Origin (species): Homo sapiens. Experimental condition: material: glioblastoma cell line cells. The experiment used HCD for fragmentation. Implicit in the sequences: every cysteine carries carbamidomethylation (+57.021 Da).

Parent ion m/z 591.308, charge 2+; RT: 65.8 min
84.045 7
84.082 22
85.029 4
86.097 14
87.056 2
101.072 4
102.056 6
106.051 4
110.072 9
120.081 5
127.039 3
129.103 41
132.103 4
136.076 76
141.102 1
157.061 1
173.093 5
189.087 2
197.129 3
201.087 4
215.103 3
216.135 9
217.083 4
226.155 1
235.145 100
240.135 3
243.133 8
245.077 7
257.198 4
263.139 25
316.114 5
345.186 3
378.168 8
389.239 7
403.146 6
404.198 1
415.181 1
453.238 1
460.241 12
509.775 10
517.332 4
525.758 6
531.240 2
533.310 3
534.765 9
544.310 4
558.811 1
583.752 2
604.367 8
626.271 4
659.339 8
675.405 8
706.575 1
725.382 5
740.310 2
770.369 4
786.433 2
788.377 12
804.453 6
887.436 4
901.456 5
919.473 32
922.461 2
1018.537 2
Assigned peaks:
132.103	y(1) +I
389.239	y(3) +KE
517.332	y(4) +K
604.367	y(5) +S
675.405	y(6) +A
804.453	y(7) +E
919.473	y(8) +D
460.241	y(8) 2+
1018.537	y(9) +V
509.775	y(9) 2+
263.139	b(2) +YV
378.168	b(3) +D
525.758	b(9) 2+
243.133	y(2)-H2O
786.433	y(7)-H2O
901.456	y(8)-H2O
235.145	a(2)
173.093	int EA-CO
201.087	int EA
215.103	int VD
216.135	int SK
217.083	int DE-CO
245.077	int DE
257.198	int KK
316.114	int DEA
403.146	int DEAS
415.181	int VDEA
84.045	Imm-E-H2O
84.082	Imm-K-NH3
86.097	Imm-L/I
102.056	Imm-E
136.076	Imm-Y
Candidate peptides:
* YVDEASKKEI (99%)
Elemental formula: C52H84N12O19; Protein match: Small ribosomal subunit protein uS9 (RPS16, P62249); Residues: 99-108; Stretches of unproven order: K8-E9